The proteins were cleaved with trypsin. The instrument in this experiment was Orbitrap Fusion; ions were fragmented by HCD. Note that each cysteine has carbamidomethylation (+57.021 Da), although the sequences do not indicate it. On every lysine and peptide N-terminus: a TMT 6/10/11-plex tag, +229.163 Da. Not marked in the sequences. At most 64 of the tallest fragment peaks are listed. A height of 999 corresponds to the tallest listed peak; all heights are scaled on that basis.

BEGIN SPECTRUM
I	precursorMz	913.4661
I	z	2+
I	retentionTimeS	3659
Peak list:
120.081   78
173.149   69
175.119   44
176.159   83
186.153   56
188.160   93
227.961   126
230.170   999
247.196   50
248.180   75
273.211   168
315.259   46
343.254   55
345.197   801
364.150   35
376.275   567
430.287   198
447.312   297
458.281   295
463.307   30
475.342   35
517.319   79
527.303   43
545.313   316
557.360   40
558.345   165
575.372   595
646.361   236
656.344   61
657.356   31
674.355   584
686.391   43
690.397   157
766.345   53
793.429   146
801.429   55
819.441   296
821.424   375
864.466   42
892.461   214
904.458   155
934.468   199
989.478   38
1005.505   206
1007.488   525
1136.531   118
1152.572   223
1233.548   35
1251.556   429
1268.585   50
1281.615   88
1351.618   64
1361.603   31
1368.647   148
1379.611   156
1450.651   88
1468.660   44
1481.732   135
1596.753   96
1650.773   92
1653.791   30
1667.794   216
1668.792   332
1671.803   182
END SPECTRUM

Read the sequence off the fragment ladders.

Taking the precursor at m/z 913.4661 with its charge of 2+, we get a neutral mass of 1824.918 Da.

Take water plus a proton (19.018) as the start and read the y series from the C-terminus:
y1 376.275: +357.257 = K(+229.16)
y2 447.312: +71.037 = A
y3 575.372: +128.060 = Q
y4 690.397: +115.025 = D
y5 819.441: +129.044 = E
y6 934.468: +115.027 = D
y7 1005.505: +71.037 = A
y8 1152.572: +147.067 = F
y9 1281.615: +129.043 = E
y10 1368.647: +87.032 = S
y11 1481.732: +113.085 = L/I
Whole peptide (MH+) minus the last y ion: 344.19 = D with the terminal +229.16

We read the b series from the N-terminus, starting from a proton (1.007):
b1 345.197: +344.190 = D with the terminal +229.16
b2 458.281: +113.084 = L/I
b3 545.313: +87.032 = S
b4 674.355: +129.042 = E
b5 821.424: +147.069 = F
b6 892.461: +71.037 = A
b7 1007.488: +115.027 = D
b8 1136.531: +129.043 = E
b9 1251.556: +115.025 = D
b10 1379.611: +128.055 = Q
b11 1450.651: +71.040 = A
From: last b ion; to: whole peptide (MH+ - H2O); difference: 357.26 = K(+229.16)

Match = DLSEFADEDQAK, mass (calc.) = 1824.915 Da. The mass differences alone cannot distinguish L from I.

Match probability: 0.99
Peaks accounted for: 230.170 = intact tag; 345.197 = b1; 575.372 = y3; 674.355 = b4; 376.275 = y1; 1007.488 = b7; 1251.556 = b9; 821.424 = b5; 545.313 = b3; 447.312 = y2; 819.441 = y5; 458.281 = b2; 646.361 = a4; 1152.572 = y8; 892.461 = b6; 1005.505 = y7; 934.468 = y6; 430.287 = a2; 558.345 = y3-NH3; 690.397 = y4; 1379.611 = b10; 904.458 = parent-H2O 2+; 1368.647 = y10; 793.429 = a5; 1481.732 = y11; 1136.531 = b8; 1281.615 = y9; 1450.651 = b11; 517.319 = a3; 120.081 = imm F; 1351.618 = y10-NH3; 656.344 = b4-H2O; 801.429 = y5-H2O; 527.303 = b3-H2O; 864.466 = a6; 557.360 = y3-H2O; 989.478 = b7-H2O; 1233.548 = b9-H2O; 364.150 = int. SEF; 1361.603 = b10-H2O